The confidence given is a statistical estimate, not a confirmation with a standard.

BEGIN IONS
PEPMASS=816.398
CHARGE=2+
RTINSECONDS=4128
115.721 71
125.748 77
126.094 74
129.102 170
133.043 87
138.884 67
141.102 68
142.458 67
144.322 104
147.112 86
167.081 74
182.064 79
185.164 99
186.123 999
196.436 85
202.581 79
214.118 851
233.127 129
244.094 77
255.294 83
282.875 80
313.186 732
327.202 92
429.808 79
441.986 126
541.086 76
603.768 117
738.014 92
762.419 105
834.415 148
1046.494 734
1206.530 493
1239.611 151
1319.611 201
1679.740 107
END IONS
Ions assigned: y1-H2O = 129.102 | imm. C(cam) = 133.043 | y1 = 147.112 | a2 = 186.123 | b2 = 214.118 | b3 = 313.186 | y11++ = 603.768 | y8 = 834.415 | y10 = 1046.494 | y11 = 1206.530 | y12 = 1319.611
Putative IDs:
#1 NVVIC[+57.0215]PDASLEEASK - fairly high
PTMs: carbamidomethylation on C5 | Chemical formula: C68H114N18O26S | Calculated mass: 1630.7872 Da | Share of listed intensity explained: 68% | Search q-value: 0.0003 | Source protein: protein deglycase (PARK7, A0A671VZE2) | Location: 49-63 | Species: Sparus aurata | Precursor neutral mass: 1630.781 Da | Residues whose order the peaks leave open: N1-V2, P6-D7, A8-S14

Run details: Biological source: Sparus aurata. The sample: material: skin mucus; treatment: hypoxia. Proteolysis: trypsin. Spectra from Q Exactive.